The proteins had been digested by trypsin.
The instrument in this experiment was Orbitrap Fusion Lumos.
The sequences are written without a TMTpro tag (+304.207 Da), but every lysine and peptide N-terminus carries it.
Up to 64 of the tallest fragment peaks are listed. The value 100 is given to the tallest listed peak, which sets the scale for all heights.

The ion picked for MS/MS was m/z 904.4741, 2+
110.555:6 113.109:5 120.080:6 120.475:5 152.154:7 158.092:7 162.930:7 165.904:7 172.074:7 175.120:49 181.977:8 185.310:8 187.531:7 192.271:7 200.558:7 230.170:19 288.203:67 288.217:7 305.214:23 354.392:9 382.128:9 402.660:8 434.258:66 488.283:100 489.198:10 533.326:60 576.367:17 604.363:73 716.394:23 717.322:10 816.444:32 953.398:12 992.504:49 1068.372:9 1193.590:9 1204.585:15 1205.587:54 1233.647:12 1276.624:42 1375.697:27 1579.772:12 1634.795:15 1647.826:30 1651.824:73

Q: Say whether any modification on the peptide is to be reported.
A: No, none.

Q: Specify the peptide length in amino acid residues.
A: A total of 13 residues.

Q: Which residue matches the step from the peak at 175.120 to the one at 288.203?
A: The interval measures 113.083 and matches leucine or isoleucine (L/I), residue mass 113.084.

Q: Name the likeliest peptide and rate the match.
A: EVAPDFELDAELR (0.99)

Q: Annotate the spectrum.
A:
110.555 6 unknown
113.109 5 unknown
120.080 6 imm. F
120.475 5 unknown
152.154 7 unknown
158.092 7 y1-NH3
162.930 7 unknown
165.904 7 unknown
172.074 7 unknown
175.120 49 y1
181.977 8 unknown
185.310 8 unknown
187.531 7 unknown
192.271 7 unknown
200.558 7 unknown
230.170 19 unknown
288.203 67 y2
288.217 7 unknown
305.214 23 cleaved tag
354.392 9 unknown
382.128 9 unknown
402.660 8 unknown
434.258 66 b1
488.283 100 y4
489.198 10 int PDFE
533.326 60 b2
576.367 17 a3
604.363 73 b3
716.394 23 y6
717.322 10 unknown
816.444 32 b5
953.398 12 unknown
992.504 49 y8
1068.372 9 unknown
1193.590 9 unknown
1204.585 15 y10
1205.587 54 unknown
1233.647 12 unknown
1276.624 42 unknown
1375.697 27 unknown
1579.772 12 unknown
1634.795 15 unknown
1647.826 30 unknown
1651.824 73 unknown

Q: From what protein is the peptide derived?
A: Titin (Ttn, A2ASS6), residues 22560 to 22572.

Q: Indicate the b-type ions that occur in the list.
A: b1, b2, b3 and b5.

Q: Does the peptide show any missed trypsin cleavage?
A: Missed sites: 0.